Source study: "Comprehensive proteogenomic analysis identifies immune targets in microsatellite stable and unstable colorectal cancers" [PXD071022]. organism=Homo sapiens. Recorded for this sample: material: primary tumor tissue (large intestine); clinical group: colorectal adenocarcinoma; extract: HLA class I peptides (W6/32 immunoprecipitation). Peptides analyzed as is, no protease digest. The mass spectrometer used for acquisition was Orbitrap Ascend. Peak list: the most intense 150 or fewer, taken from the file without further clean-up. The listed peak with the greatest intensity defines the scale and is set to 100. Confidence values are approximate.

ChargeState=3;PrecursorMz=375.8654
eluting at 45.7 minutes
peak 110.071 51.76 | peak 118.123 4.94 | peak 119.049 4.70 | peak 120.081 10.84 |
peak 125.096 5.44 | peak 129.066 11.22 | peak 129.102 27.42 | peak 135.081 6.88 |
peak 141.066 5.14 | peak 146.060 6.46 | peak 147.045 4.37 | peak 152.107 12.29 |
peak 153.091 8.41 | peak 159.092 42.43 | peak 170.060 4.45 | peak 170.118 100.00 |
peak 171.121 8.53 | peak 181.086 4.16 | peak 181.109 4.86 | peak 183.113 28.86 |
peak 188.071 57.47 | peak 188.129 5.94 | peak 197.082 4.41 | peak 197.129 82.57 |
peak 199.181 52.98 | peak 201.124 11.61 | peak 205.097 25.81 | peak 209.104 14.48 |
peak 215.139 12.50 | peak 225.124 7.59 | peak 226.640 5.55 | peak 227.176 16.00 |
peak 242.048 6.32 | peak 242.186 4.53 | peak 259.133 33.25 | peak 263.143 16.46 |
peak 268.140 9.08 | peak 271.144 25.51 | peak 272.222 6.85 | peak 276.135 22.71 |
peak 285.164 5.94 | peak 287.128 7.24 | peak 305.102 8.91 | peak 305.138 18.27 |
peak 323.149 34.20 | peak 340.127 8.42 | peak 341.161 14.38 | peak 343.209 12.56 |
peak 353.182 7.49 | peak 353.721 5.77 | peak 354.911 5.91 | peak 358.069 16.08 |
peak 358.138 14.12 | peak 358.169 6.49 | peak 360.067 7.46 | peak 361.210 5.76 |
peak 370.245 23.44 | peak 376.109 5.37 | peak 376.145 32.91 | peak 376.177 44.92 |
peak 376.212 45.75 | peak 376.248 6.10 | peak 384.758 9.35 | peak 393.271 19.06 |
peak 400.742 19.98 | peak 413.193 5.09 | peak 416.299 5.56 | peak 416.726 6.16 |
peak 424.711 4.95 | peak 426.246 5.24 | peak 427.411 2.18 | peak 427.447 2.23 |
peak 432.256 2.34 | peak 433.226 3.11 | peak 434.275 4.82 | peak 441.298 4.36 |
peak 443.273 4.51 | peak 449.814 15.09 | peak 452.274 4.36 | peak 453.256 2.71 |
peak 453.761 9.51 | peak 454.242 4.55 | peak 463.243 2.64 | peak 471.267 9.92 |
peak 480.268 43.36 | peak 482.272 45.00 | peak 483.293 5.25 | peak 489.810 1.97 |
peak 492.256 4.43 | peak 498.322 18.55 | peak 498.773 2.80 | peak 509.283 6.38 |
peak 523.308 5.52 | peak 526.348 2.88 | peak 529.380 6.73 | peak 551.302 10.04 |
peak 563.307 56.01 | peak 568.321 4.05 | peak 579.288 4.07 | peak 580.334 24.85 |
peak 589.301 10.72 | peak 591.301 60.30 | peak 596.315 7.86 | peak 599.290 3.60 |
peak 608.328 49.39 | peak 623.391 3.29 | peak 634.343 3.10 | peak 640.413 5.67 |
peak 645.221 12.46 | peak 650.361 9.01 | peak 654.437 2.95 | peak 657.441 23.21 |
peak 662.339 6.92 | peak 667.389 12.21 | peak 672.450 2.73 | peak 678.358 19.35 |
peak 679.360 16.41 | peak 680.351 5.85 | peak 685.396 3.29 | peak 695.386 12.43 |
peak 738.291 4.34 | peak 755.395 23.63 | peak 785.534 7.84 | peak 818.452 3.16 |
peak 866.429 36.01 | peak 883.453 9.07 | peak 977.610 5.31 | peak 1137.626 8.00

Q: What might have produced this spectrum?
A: ELQRSVHAW
Posterior probability: 0.99
Other contenders: none found

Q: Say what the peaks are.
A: 110.071 -> immonium H, 159.092 -> immonium W, 205.097 -> y1, 215.139 -> a2, 225.124 -> b2-H2O, 276.135 -> y2, 353.182 -> b3-H2O, 413.193 -> y3, 416.726 -> b7-H2O++, 433.226 -> y7-H2O++, 498.773 -> y8++, 509.283 -> b4-H2O, 596.315 -> b5-H2O, 599.290 -> y5, 695.386 -> b6-H2O, 755.395 -> y6, 866.429 -> y7-NH3, 883.453 -> y7

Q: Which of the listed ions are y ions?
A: y1, y2, y3, y5, y6, y7 and y8.

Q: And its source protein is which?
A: Transportin-3 (TNPO3, Q9Y5L0), residues 36 to 44.

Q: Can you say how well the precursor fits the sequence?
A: The m/z should be 375.8648 in theory, so the error is +1.5 ppm.